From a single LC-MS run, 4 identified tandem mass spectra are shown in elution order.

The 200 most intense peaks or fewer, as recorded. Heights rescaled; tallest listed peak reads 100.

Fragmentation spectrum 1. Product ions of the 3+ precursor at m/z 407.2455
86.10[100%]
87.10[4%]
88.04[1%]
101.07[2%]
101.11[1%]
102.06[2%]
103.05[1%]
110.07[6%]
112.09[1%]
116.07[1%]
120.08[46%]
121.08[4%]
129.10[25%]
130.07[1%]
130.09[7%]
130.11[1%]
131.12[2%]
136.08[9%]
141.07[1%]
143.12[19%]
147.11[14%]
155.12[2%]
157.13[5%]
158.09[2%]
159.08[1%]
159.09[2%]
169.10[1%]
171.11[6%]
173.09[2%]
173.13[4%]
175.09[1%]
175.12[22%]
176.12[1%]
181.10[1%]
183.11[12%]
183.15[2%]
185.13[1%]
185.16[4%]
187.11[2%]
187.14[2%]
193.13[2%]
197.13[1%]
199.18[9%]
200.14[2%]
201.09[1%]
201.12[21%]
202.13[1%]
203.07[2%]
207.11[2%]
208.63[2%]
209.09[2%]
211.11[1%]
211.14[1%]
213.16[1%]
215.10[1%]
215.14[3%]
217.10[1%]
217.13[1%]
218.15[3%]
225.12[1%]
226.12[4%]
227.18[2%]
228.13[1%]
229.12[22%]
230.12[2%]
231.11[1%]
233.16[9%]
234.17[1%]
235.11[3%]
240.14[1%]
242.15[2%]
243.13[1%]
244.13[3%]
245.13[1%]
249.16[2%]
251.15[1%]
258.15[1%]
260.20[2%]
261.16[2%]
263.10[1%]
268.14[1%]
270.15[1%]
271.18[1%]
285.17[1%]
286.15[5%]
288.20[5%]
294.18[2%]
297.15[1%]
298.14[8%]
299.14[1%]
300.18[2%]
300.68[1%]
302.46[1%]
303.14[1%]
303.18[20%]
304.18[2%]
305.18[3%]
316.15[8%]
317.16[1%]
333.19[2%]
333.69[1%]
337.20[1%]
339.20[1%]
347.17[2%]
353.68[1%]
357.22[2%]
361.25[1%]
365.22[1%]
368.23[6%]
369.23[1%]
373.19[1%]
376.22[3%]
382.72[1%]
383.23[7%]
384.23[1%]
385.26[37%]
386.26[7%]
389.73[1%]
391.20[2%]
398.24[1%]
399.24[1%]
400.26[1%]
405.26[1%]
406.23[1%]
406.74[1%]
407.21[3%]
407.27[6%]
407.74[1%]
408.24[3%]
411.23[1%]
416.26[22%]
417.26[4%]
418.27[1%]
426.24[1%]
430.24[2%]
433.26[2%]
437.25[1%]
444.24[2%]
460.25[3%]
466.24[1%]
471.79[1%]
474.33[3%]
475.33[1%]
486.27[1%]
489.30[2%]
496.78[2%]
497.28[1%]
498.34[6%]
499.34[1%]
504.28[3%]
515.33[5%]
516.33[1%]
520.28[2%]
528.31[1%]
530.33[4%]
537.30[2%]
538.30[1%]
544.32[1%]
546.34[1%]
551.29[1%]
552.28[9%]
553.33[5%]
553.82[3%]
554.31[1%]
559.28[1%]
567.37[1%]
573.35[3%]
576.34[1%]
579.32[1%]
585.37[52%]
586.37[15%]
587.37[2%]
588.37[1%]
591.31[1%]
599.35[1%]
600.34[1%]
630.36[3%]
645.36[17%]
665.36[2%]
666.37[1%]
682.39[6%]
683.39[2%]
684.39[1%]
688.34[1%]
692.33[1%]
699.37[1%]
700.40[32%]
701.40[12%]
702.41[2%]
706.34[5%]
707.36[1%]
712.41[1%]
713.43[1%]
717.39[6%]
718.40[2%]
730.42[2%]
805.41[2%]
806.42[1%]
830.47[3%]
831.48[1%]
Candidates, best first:
* LYRIPSIASAK as its M+1 isotope [highly likely]
Monoisotopic mass: 1217.7132 Da; Share of listed intensity explained: 24%; Protein's organism: Nasonia vitripennis
Fragment ions: 86.10 is Imm-L/I | 87.10 is Imm-L/I iso1 | 101.11 is Imm-K | 112.09 is Imm-R-NH3 | 129.10 is y(1)-H2O | 130.09 is y(1)-NH3 | 130.11 is y(1)-H2O iso1 | 136.08 is Imm-Y | 147.11 is y(1) | 200.14 is y(2)-H2O | 201.12 is y(2)-NH3 | 202.13 is y(2)-NH3 iso1 | 217.13 is b(3)++ | 218.15 is y(2) | 249.16 is a(2) | 305.18 is y(3) | 337.20 is y(7)++ | 376.22 is y(4) | 405.26 is a(3) | 433.26 is b(3) | 471.79 is y(9)++ | 489.30 is y(5) | 528.31 is b(10)-NH3++ | 544.32 is y(10)-H2O++ | 546.34 is b(4) | 553.33 is y(10)++ | 576.34 is y(6) | 712.41 is b(6)-H2O | 730.42 is b(6)

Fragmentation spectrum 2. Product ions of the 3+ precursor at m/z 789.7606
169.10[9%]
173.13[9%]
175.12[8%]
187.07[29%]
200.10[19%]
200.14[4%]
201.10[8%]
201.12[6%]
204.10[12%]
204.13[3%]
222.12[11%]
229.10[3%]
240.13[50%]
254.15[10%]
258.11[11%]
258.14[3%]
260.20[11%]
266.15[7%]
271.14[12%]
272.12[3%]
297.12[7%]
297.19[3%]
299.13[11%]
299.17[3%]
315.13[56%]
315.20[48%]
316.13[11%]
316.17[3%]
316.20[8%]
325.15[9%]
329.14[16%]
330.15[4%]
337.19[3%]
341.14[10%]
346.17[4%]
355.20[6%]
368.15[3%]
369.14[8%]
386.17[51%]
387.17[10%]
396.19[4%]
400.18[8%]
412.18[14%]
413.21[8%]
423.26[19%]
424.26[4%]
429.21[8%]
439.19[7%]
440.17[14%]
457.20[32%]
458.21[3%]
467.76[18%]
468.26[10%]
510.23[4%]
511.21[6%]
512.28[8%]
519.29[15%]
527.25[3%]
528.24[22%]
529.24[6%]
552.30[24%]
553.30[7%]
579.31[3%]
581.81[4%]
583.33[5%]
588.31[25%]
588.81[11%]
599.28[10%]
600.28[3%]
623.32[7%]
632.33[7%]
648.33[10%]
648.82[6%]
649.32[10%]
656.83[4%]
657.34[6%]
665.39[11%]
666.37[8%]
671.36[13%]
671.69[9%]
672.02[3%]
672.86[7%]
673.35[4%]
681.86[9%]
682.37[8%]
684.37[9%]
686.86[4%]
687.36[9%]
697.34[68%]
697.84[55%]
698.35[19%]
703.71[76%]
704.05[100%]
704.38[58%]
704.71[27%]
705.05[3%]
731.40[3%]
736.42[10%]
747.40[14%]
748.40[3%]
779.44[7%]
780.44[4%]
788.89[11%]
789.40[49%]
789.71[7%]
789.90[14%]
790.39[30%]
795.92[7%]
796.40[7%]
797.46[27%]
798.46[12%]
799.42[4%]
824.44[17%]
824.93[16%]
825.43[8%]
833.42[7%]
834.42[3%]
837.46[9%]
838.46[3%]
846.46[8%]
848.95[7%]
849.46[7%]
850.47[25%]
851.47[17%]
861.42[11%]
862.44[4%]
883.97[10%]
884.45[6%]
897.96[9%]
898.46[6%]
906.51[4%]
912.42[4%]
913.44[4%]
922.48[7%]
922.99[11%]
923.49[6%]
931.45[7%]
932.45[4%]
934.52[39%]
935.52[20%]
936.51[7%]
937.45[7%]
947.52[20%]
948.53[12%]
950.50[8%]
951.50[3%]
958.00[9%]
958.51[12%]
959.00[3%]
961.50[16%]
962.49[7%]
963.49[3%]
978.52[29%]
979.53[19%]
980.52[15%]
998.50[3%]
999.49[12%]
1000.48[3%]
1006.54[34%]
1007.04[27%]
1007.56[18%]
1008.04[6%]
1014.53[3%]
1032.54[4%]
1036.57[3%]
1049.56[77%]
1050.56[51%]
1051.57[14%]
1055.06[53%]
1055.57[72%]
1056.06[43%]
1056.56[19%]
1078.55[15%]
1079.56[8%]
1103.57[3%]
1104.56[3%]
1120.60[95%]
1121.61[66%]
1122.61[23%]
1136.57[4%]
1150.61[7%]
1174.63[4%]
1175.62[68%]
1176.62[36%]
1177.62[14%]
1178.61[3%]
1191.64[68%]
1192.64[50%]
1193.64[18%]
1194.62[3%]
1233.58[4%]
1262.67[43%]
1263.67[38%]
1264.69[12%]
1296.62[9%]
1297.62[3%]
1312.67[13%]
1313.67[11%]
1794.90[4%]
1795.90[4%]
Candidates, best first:
* EKPPAFVATLHPMTVVEGFPAK as its M+1 isotope [almost certain]
Monoisotopic mass: 2365.2504 Da; Share of listed intensity explained: 38%
Fragment ions: 169.10 is b(3)-H2O++ | 200.14 is y(2)-H2O | 201.12 is y(2)-NH3 | 240.13 is b(2)-H2O | 258.14 is b(2) | 266.15 is internal PPA | 297.19 is y(3)-H2O | 315.20 is y(3) | 316.17 is internal PAF | 316.20 is y(3) iso1 | 330.15 is internal PMT | 337.19 is b(3)-H2O | 355.20 is b(3) | 512.28 is internal PPAFV | 519.29 is y(5) | 579.31 is y(11)-H2O++ | 588.31 is y(11)++ | 588.81 is y(11)++ iso1 | 648.33 is y(6) | 656.83 is y(12)++ | 671.36 is y(19)+++ | 671.69 is y(19)+++ iso1 | 672.02 is y(19)+++ iso2 | 703.71 is y(20)+++ | 704.05 is y(20)+++ iso1 | 704.38 is y(20)+++ iso2 | 704.71 is y(20)+++ iso3 | 747.40 is y(7) | 748.40 is y(7) iso1 | 799.42 is y(15)++ | 846.46 is y(8) | 848.95 is y(16)++ | 849.46 is y(16)++ iso1 | 922.48 is y(17)++ | 947.52 is y(9) | 948.53 is y(9) iso1 | 958.00 is y(18)++ | 958.51 is y(18)++ iso1 | 1006.54 is y(19)++ | 1007.04 is y(19)++ iso1 | 1036.57 is b(10)-H2O | 1055.06 is y(20)++ | 1055.57 is y(20)++ iso1 | 1056.06 is y(20)++ iso2 | 1056.56 is y(20)++ iso3 | 1078.55 is y(10) | 1174.63 is b(11)-NH3 | 1175.62 is y(11) | 1176.62 is y(11) iso1 | 1177.62 is y(11) iso2 | 1178.61 is y(11) iso3 | 1191.64 is b(11) | 1192.64 is b(11) iso1 | 1193.64 is b(11) iso2 | 1312.67 is y(12) | 1313.67 is y(12) iso1

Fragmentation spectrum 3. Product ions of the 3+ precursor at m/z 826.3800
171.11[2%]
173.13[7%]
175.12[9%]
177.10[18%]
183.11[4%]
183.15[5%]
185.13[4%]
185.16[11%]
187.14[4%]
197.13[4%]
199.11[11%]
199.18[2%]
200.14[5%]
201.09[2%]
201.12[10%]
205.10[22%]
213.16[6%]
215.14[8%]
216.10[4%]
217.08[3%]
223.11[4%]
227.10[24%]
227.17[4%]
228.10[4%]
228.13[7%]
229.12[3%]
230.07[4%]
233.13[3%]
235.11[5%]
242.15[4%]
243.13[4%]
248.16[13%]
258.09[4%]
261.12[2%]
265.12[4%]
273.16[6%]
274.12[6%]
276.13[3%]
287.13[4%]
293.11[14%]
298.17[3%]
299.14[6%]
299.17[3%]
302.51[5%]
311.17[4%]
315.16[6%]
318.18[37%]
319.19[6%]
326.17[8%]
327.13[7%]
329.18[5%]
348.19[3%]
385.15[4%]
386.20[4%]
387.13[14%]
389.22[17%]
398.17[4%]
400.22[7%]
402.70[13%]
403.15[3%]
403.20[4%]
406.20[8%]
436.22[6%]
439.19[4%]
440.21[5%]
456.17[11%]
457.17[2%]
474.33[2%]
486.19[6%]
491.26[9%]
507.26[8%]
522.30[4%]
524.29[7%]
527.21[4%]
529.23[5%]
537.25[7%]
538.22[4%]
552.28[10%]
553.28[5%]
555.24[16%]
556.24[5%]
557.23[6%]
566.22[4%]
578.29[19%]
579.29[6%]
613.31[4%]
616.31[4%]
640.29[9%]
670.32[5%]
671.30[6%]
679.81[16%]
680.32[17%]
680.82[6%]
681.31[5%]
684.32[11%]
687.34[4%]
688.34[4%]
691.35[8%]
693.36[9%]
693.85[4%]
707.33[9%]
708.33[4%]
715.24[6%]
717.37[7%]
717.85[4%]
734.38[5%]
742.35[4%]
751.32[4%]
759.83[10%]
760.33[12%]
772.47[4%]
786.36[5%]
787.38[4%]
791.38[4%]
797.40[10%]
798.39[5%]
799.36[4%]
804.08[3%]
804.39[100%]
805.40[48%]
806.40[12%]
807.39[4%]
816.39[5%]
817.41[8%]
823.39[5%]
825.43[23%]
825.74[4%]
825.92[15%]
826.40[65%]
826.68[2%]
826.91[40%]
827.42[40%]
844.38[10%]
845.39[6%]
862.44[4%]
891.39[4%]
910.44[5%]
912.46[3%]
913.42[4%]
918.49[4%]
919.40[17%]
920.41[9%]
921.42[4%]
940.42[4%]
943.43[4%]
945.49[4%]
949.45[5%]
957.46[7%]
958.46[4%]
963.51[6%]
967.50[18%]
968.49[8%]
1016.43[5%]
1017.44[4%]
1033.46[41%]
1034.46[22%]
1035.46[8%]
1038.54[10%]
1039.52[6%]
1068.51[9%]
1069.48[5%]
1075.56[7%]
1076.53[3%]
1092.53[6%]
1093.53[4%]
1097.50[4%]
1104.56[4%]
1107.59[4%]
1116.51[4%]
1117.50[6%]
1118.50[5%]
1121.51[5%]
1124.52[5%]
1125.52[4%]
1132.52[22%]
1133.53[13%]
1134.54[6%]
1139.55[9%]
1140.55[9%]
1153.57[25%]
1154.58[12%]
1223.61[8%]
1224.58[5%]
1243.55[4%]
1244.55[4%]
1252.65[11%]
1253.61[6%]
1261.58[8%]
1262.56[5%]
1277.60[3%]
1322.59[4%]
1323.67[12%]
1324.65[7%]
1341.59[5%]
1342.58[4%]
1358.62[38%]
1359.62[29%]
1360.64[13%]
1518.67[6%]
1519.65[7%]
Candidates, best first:
* GFLAYYEIC(cam)PEVNDPESGWTK as its M+2 isotope [almost certain]
Monoisotopic mass: 2474.1100 Da; Share of listed intensity explained: 49%; Protein's organism: Nasonia vitripennis
Fragment ions: 177.10 is a(2) | 185.13 is internal LA | 199.11 is internal PE-CO | 201.12 is internal EV-CO | 205.10 is b(2) | 215.14 is internal EI-CO | 217.08 is internal ES | 227.10 is internal PE | 229.12 is internal EV | 230.07 is internal ND | 235.11 is internal AY | 243.13 is internal EI | 248.16 is y(2) | 265.12 is internal YE-CO | 274.12 is internal IC(cam) | 293.11 is internal YE | 318.18 is b(3) | 319.19 is b(3) iso1 | 326.17 is internal PEV | 327.13 is internal YY | 348.19 is internal LAY | 387.13 is internal C(cam)PE | 389.22 is b(4) | 402.70 is y(7)++ | 403.20 is y(7)++ iso1 | 406.20 is internal YEI | 456.17 is internal YYE | 457.17 is internal YYE iso1 | 491.26 is y(4) | 552.28 is b(5) | 555.24 is internal PEVND | 556.24 is internal PEVND iso1 | 557.23 is internal PESGW | 566.22 is internal YEIC(cam) | 578.29 is y(5) | 671.30 is y(12)-NH3++ | 679.81 is y(12)++ | 680.32 is y(12)++ iso1 | 680.82 is y(12)++ iso2 | 707.33 is y(6) | 708.33 is y(6) iso1 | 751.32 is y(13)-NH3++ | 759.83 is y(13)++ | 760.33 is y(13)++ iso1 | 804.39 is y(7) | 805.40 is y(7) iso1 | 806.40 is y(7) iso2 | 816.39 is a(7) | 844.38 is b(7) | 845.39 is b(7) iso1 | 1016.43 is y(9)-NH3 | 1017.44 is y(9)-NH3 iso1 | 1033.46 is y(9) | 1034.46 is y(9) iso1 | 1035.46 is y(9) iso2 | 1117.50 is b(9) | 1118.50 is b(9) iso1 | 1132.52 is y(10) | 1133.53 is y(10) iso1 | 1134.54 is y(10) iso2 | 1243.55 is y(11)-H2O | 1244.55 is y(11)-H2O iso1 | 1261.58 is y(11) | 1341.59 is y(12)-NH3 | 1358.62 is y(12) | 1359.62 is y(12) iso1 | 1360.64 is y(12) iso2 | 1518.67 is y(13)

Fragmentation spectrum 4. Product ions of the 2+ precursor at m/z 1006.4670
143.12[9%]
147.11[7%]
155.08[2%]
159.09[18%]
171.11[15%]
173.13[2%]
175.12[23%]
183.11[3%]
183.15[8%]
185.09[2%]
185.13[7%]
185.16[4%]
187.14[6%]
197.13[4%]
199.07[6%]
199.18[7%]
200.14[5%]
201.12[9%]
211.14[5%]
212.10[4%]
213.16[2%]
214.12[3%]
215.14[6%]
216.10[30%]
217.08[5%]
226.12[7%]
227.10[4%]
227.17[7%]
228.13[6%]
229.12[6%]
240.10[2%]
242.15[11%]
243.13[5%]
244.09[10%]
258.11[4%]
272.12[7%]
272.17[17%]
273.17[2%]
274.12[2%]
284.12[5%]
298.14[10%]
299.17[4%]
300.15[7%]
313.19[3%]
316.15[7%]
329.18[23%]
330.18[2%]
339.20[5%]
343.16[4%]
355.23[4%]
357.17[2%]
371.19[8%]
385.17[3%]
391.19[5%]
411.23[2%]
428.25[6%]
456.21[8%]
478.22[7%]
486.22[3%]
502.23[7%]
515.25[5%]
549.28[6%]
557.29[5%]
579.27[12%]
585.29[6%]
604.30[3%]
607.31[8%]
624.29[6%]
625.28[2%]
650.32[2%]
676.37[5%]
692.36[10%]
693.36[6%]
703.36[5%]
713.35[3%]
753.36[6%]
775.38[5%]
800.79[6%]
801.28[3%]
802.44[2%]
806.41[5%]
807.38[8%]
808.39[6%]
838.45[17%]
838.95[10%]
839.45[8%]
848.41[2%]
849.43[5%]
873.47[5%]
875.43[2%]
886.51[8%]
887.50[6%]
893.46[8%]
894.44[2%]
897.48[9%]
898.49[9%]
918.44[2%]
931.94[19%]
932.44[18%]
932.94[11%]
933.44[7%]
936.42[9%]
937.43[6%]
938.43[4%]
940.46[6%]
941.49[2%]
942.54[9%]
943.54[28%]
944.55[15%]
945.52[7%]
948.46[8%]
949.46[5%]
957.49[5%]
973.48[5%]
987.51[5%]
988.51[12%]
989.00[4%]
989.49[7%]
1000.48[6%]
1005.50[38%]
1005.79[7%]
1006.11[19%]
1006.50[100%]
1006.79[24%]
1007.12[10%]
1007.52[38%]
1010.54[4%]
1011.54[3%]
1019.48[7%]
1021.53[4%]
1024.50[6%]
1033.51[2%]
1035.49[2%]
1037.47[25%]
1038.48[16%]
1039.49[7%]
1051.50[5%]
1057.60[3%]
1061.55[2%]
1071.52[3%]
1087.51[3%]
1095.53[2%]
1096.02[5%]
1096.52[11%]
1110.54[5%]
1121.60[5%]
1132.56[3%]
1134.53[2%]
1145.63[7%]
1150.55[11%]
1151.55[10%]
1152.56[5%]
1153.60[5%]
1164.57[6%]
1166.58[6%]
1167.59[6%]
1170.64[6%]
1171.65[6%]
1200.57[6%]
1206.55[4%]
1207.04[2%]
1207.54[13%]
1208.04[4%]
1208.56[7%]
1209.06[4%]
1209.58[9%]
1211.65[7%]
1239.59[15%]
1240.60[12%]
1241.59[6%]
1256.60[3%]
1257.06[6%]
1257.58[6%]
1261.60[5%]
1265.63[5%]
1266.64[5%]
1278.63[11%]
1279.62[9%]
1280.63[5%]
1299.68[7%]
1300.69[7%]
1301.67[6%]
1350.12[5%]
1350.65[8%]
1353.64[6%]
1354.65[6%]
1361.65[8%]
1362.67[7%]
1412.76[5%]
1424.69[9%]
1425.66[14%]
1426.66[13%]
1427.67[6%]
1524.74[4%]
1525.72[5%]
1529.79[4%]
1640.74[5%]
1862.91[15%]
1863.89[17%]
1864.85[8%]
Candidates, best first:
* GLEADVM(ox)QLTEDLTSSER as its M+2 isotope [almost certain]
Monoisotopic mass: 2008.9259 Da; Share of listed intensity explained: 17%
Fragment ions: 143.12 is a(2) | 171.11 is b(2) | 175.12 is y(1) | 300.15 is b(3) | 371.19 is b(4) | 391.19 is y(3) | 478.22 is y(4) | 486.22 is b(5) | 557.29 is a(6) | 579.27 is y(5) | 585.29 is b(6) | 692.36 is y(6) | 693.36 is y(6) iso1 | 807.38 is y(7) | 808.39 is y(7) iso1 | 936.42 is y(8) | 937.43 is y(8) iso1 | 938.43 is y(8) iso2 | 1037.47 is y(9) | 1038.48 is y(9) iso1 | 1039.49 is y(9) iso2 | 1150.55 is y(10) | 1151.55 is y(10) iso1 | 1152.56 is y(10) iso2 | 1261.60 is y(11)-NH3 | 1361.65 is y(12)-CH4SO | 1425.66 is y(12) | 1426.66 is y(12) iso1 | 1427.67 is y(12) iso2

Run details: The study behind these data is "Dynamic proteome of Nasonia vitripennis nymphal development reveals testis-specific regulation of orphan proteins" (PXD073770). Biological source: Nasonia vitripennis. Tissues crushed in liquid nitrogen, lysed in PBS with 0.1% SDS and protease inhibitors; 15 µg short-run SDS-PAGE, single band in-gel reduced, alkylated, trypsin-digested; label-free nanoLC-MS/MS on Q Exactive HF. Proteolytic enzyme: trypsin. The peptides were measured on Q Exactive HF.